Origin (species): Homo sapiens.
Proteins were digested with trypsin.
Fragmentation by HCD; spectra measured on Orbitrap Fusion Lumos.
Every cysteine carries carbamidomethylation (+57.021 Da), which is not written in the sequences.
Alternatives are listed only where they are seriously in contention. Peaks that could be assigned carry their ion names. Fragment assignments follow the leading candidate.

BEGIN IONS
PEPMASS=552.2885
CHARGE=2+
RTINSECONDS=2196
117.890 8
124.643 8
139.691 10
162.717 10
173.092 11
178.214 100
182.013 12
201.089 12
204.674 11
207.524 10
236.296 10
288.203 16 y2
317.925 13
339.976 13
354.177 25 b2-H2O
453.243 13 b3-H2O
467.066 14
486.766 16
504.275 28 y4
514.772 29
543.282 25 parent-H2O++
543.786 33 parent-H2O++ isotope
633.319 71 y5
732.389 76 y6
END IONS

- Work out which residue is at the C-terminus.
  Residue: arginine (R).

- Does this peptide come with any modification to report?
  Yes, it has a diglycine remnant of ubiquitin on K2.

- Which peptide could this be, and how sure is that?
  EK[+114.0429]VESELR
Estimated probability: 0.99
Competing matches: none in contention

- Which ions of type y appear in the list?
  y2, y4, y5 and y6.

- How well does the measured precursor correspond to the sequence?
  Referenced to the computed m/z of 552.2882, the error is +0.5 ppm.

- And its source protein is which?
  14-3-3 protein theta (YWHAQ, P27348), residues 84 to 91.

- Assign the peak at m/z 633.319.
  That's y5 at m/z 633.319, in other words the last 5 residues (ESELR), charge 1+.